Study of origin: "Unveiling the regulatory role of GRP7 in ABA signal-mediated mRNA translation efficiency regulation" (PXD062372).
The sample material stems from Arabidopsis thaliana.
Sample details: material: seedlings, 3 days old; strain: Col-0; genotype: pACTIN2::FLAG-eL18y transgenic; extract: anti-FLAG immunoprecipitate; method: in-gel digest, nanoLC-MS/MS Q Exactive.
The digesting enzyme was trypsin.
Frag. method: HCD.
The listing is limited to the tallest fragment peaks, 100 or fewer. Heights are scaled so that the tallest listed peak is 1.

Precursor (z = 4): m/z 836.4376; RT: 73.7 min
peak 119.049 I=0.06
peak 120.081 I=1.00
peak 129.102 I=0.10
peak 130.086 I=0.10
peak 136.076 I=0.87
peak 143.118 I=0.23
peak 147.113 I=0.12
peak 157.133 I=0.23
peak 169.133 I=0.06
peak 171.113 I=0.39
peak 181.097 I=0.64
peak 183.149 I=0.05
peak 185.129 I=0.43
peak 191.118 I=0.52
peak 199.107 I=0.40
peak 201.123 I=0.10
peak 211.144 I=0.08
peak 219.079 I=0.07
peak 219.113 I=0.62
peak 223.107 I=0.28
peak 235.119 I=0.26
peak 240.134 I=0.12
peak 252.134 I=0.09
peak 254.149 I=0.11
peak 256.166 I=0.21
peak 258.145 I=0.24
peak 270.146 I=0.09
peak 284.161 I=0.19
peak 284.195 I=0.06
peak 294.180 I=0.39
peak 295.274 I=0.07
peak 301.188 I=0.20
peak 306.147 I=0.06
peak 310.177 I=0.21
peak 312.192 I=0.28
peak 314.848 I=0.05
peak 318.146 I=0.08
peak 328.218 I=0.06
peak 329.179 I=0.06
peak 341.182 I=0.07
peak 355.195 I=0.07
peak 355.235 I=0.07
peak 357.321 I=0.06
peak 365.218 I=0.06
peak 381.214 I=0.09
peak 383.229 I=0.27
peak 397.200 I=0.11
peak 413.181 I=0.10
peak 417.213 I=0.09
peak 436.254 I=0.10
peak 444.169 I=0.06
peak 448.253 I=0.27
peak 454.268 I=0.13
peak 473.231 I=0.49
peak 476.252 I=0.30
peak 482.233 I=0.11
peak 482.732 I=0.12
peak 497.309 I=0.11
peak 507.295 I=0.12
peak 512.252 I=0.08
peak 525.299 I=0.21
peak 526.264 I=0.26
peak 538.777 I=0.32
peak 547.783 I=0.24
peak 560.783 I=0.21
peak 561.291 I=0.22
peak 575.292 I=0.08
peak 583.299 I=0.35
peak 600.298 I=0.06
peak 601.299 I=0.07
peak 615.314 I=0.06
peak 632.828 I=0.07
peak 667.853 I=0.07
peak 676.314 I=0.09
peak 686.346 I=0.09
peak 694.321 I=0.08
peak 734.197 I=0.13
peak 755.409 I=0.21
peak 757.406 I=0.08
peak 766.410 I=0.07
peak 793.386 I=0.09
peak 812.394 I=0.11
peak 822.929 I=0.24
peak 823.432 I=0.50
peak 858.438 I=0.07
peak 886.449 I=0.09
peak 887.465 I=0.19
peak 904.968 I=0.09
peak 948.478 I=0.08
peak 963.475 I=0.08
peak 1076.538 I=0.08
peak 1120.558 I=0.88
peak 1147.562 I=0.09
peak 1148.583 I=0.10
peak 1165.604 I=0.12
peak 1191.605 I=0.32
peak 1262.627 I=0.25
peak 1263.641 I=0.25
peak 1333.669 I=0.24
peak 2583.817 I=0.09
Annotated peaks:
mz,ion
120.081,immonium F
129.102,y1-H2O
130.086,y1-NH3
136.076,immonium Y
147.113,y1
191.118,a2
219.113,b2
240.134,internal AAP
256.166,internal ALA
258.145,internal SGI
284.195,internal LAV
294.180,internal PTL-H2O
306.147,b3
310.177,y2
312.192,internal PTL
318.146,internal SMV
329.179,internal ASGI
355.235,internal ALAV
381.214,y3
383.229,internal PTLA
448.253,a5
454.268,internal PTLAA
476.252,b5
512.252,y8^2
525.299,internal PTLAAA
560.783,y9^2
676.314,b7-H2O
694.321,b7
755.409,y6
793.386,b8
822.929,y15^2
886.449,y7
963.475,b10-H2O
1076.538,b11-H2O
1120.558,y9
1165.604,b12
1191.605,y10
1262.627,y11
1263.641,y11 isotope
1333.669,y12
Rank 1: FASGISMVTSLALAVSYPTLAAAPHMFINAYK
Confidence: 99%
Monoisotopic mass: 3341.7192 Da | Precursor mass error: +0.6 ppm | Bonds covered: 17 of 31 | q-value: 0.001 | Precursor neutral mass: 3341.721 Da